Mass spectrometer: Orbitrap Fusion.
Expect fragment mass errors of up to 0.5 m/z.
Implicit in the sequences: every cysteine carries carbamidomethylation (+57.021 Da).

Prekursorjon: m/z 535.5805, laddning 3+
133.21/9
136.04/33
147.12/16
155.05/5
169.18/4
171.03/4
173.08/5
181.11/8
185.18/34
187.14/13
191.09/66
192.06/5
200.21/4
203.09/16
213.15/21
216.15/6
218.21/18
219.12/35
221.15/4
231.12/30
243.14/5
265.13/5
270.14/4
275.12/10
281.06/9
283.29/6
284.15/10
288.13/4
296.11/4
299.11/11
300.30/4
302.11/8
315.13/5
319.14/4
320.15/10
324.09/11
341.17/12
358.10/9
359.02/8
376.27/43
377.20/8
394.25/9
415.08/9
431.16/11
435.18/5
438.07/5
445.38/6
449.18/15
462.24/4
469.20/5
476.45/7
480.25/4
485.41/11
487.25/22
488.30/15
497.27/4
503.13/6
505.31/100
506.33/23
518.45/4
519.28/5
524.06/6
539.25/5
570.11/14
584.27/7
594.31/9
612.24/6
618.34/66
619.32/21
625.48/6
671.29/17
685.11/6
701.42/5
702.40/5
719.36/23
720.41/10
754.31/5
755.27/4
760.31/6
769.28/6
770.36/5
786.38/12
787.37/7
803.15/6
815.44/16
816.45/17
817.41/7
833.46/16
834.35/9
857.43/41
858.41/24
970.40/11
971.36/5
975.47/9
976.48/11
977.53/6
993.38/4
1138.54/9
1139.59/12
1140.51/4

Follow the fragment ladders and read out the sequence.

For precursor m/z 535.5805 and charge 3+: neutral mass 1603.720 Da.

y series from the C-terminal end, starting value H2O + H+ (19.018):
y1 147.12: +128.10 = K/Q
y2 218.21: +71.09 = A
y3 319.14: +100.93 = T
y4 376.27: +57.13 = G
y5 505.31: +129.04 = E
y6 618.34: +113.03 = L/I
y7 719.36: +101.02 = T
y8 833.46: +114.10 = N
y9 993.38: +159.92 = C(+57.02)
Gap between the last y ion and the whole peptide (MH+): 611.35 = an unresolved gap

We read the b series from the N-terminus, starting from a proton (1.007):
b2 219.12: +218.11 = a gap, perhaps A + F, or A + M(+15.99), or M + S
b3 320.15: +101.03 = T
b4 449.18: +129.03 = E
b5 612.24: +163.06 = Y

Partial sequence: [gap 218.11]TEYCNTLEGTA(K/Q). L = Leu or Ile.

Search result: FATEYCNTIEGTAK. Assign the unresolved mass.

218.11 = FA (calculated 218.106)
The peptide's calculated mass is 1603.719 Da.

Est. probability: 99%
Annotated peaks: imm. Y (136.04) | y_1 (147.12) | a_2 (191.09) | y_2 (218.21) | b_2 (219.12) | y_3 (319.14) | b_3 (320.15) | y_4 (376.27) | y_4 M+1 (377.20) | b_4-H2O (431.16) | b_4 (449.18) | b_8-H2O++ (485.41) | y_5-H2O (487.25) | y_9++ (497.27) | y_5 (505.31) | y_5 M+1 (506.33) | a_5 (584.27) | b_5-H2O (594.31) | b_5 (612.24) | y_6 (618.34) | y_6 M+1 (619.32) | y_7-H2O (701.42) | y_7 (719.36) | y_7 M+1 (720.41) | b_6-H2O (754.31) | y_8-H2O (815.44) | y_8-NH3 (816.45) | y_8-NH3 M+1 (817.41) | y_8 (833.46) | y_8 M+1 (834.35) | b_8-NH3 (970.40) | b_8-NH3 M+1 (971.36) | y_9-H2O (975.47) | y_9-NH3 (976.48) | y_9-NH3 M+1 (977.53) | y_9 (993.38) | y_10-H2O (1138.54)